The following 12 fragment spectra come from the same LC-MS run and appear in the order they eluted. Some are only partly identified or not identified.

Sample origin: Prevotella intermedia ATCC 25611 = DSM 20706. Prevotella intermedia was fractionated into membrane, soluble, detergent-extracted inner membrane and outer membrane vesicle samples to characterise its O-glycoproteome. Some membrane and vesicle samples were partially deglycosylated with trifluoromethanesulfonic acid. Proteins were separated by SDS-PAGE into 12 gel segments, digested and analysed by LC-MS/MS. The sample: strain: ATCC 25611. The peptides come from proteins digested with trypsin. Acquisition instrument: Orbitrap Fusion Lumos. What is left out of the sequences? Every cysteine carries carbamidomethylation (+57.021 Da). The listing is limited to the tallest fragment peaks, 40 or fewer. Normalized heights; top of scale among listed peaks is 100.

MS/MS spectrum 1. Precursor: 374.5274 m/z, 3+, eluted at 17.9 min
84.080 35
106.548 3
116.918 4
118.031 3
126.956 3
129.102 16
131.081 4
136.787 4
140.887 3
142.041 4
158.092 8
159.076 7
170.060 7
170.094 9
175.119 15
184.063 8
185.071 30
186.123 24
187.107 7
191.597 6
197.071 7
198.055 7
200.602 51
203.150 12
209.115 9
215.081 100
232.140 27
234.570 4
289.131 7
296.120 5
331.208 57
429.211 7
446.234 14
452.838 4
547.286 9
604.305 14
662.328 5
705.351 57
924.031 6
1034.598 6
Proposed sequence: no reliable match
Neutral mass: 1120.560 Da

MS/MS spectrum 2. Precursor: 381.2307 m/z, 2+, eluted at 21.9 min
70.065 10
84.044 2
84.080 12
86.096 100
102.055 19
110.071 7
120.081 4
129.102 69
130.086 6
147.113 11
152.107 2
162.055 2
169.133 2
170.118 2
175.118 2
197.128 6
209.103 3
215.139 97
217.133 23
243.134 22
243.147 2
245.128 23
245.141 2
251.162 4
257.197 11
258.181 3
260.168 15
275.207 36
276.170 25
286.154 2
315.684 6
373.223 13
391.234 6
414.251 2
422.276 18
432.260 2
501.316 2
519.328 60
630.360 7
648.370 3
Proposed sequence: unknown
Neutral mass: 760.447 Da

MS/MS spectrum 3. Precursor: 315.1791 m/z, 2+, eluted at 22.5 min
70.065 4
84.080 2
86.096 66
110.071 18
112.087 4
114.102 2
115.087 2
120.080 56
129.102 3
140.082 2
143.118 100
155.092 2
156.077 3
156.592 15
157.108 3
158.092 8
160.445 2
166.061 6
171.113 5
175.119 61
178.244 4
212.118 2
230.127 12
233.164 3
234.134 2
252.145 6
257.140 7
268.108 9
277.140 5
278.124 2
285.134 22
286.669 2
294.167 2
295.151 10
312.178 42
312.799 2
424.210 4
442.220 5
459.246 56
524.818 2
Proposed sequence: no peptide assigned
Neutral mass: 628.344 Da

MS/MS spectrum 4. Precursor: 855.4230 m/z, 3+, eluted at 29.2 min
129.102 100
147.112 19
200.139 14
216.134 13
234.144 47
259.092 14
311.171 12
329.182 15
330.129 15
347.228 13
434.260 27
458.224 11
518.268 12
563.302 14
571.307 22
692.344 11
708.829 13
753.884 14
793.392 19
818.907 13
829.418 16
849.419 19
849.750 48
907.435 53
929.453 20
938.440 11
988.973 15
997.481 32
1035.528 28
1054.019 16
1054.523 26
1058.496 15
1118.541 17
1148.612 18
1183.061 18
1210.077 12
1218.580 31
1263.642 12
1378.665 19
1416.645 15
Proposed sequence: not identified
Neutral mass: 2563.247 Da

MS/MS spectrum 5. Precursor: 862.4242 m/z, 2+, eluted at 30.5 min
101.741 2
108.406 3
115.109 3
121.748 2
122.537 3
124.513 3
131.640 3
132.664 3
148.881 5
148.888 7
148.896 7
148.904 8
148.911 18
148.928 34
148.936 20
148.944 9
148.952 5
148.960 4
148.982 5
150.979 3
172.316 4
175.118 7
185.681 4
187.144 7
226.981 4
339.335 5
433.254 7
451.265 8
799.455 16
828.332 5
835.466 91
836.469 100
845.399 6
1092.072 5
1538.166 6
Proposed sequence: no reliable match
Neutral mass: 1722.834 Da

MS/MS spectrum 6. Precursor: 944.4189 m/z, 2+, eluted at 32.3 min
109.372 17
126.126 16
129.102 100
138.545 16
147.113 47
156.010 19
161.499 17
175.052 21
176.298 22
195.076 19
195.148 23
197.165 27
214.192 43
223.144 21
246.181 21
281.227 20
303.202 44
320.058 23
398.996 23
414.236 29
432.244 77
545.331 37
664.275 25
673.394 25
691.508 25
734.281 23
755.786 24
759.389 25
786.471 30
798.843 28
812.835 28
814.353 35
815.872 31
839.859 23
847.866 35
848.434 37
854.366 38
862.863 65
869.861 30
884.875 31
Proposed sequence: not identified
Neutral mass: 1886.823 Da

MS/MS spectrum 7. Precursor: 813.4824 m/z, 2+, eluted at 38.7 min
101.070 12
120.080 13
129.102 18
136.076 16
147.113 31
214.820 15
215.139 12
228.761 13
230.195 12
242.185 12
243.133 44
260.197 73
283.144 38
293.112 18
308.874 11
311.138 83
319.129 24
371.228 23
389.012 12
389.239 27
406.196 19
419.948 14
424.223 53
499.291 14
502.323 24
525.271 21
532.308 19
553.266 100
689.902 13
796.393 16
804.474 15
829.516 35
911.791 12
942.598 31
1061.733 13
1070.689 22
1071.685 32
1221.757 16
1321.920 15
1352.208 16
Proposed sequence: EAQNLKLAIIGSQLK
Estimated confidence: 90%
Close rivals: none in contention
Neutral mass: 1624.950 Da; Residues the ladder does not order: E1-L5, A8-I10, G11-Q13
What each peak is: 101.070: Imm-Q, 129.102: y1-H2O, 147.113: y1, 242.185: y2-H2O, 260.197: y2, 311.138: b3-H2O, 371.228: y3-NH3, 532.308: y5, 804.474: parent-H2O^2, 829.516: y8, 942.598: y9, 1070.689: y10

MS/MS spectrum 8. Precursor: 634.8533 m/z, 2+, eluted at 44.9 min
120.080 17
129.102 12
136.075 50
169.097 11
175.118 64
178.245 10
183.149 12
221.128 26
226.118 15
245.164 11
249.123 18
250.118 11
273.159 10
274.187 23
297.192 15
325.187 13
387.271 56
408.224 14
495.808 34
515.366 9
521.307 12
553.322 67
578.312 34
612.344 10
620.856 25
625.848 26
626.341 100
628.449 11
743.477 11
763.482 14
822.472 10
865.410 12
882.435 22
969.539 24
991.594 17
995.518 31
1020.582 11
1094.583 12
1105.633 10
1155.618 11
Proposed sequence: unknown
Neutral mass: 1267.692 Da

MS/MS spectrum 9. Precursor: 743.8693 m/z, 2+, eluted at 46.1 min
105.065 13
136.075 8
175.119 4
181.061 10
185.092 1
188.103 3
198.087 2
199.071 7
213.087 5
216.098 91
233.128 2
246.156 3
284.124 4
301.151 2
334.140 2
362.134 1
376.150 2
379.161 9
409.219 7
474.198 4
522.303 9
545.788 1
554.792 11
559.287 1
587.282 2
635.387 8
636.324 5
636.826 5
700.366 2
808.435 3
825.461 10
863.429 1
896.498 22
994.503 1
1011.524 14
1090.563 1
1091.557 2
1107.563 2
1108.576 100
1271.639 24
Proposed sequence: unknown
Neutral mass: 1485.724 Da

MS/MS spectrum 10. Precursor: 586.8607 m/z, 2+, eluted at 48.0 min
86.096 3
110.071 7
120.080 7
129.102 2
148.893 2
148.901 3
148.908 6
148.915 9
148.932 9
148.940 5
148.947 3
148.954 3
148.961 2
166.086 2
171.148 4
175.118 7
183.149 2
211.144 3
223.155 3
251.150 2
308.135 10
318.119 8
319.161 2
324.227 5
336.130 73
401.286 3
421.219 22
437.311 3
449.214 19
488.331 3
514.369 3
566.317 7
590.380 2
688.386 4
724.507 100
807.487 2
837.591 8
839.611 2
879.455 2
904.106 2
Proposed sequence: none found
Neutral mass: 1171.707 Da

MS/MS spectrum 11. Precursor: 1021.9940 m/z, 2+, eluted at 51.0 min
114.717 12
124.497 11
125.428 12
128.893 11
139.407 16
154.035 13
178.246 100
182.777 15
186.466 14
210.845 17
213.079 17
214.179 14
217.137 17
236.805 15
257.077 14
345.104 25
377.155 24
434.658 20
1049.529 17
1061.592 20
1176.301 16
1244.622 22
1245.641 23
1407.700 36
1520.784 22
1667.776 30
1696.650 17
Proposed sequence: unidentified
Neutral mass: 2041.973 Da

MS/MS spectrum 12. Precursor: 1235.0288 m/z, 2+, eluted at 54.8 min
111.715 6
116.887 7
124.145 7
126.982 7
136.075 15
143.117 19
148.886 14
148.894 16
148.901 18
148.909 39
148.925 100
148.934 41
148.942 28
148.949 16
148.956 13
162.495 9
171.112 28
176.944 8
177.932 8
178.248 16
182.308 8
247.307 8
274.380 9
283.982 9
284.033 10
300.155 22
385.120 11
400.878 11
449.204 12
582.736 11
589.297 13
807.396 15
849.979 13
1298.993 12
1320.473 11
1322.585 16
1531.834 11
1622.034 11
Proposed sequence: unassigned
Neutral mass: 2468.043 Da